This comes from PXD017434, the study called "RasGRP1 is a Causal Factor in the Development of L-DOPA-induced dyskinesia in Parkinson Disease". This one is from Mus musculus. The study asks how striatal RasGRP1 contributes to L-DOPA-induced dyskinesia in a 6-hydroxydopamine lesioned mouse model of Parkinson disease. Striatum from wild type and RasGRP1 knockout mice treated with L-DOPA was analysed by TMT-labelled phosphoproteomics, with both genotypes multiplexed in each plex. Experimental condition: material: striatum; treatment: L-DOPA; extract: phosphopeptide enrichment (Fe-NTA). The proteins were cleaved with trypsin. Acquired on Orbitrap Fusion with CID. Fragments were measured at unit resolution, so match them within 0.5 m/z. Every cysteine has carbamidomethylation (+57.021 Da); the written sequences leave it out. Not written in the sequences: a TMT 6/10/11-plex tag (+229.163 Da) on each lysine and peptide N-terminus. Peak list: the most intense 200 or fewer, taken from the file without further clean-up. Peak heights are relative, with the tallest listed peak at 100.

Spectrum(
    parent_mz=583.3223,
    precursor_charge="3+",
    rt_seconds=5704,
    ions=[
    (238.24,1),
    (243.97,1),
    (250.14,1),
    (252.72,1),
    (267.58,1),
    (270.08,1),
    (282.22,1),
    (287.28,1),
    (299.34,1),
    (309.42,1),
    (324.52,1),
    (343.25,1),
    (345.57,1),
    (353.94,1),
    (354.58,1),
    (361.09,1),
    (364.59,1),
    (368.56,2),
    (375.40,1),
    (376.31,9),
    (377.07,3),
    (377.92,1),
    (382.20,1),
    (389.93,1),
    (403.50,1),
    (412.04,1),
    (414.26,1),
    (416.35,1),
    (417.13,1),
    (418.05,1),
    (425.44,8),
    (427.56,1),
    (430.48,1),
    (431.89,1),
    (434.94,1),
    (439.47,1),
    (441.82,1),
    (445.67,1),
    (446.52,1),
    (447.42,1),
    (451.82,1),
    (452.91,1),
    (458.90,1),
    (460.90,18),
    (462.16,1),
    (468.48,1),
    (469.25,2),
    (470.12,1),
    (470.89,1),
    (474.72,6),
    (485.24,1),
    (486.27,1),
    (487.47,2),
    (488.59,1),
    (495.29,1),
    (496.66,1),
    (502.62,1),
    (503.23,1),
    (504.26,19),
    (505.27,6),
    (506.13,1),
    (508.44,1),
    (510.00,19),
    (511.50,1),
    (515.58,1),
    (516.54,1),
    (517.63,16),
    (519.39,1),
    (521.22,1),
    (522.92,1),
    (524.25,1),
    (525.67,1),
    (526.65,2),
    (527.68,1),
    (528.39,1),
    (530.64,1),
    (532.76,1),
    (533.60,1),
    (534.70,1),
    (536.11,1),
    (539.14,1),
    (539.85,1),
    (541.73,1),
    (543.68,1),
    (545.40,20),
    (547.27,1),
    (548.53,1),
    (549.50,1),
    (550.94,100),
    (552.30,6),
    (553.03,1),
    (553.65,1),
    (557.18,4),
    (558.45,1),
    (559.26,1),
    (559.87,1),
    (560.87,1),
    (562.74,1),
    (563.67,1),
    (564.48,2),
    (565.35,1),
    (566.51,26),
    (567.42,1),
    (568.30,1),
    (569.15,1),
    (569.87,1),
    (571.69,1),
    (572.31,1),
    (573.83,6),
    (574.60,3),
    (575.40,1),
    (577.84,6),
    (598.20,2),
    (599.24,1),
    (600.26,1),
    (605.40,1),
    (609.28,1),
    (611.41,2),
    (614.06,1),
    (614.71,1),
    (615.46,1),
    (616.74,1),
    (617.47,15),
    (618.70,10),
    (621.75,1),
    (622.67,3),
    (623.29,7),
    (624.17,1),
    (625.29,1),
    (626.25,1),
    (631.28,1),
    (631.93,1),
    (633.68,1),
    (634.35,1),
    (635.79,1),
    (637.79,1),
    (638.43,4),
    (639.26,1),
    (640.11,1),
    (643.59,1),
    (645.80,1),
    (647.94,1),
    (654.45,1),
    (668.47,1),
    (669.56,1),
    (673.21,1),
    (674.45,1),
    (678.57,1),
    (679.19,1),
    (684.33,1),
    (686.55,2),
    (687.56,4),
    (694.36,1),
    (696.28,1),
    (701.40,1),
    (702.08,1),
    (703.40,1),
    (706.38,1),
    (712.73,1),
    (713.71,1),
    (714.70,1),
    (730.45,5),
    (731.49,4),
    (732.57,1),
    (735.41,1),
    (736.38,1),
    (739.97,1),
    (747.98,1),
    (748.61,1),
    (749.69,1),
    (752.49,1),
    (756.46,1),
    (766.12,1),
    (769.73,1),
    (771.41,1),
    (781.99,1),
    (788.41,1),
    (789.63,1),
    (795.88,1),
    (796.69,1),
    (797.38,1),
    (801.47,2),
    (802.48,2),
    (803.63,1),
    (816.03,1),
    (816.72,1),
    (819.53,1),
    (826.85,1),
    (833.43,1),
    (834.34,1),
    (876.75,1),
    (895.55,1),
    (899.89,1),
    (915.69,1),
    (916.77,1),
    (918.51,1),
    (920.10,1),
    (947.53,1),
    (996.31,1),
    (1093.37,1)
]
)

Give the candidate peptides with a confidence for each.
1. GLS(ph)EHNALLQK: 99%

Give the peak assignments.
* 376.31 = y1
* 504.26 = y2
* 617.47 = y3
* 730.45 = y4
* 510.00 = b7++
* 566.51 = b8++
* 622.67 = b9++
* 469.25 = b3-H3PO4
* 368.56 = b5-H3PO4++
* 425.44 = b6-H3PO4++
* 460.90 = b7-H3PO4++
* 517.63 = b8-H3PO4++
* 573.83 = b9-H3PO4++
* 550.94 = p-H3PO4+++
* 505.27 = y2 M+1

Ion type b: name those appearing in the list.
b7, b8 and b9.

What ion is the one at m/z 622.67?
m/z: 622.67 | Ion: b9++ | Description: the first 9 residues (GLSEHNALL), charge 2+

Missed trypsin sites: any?
None.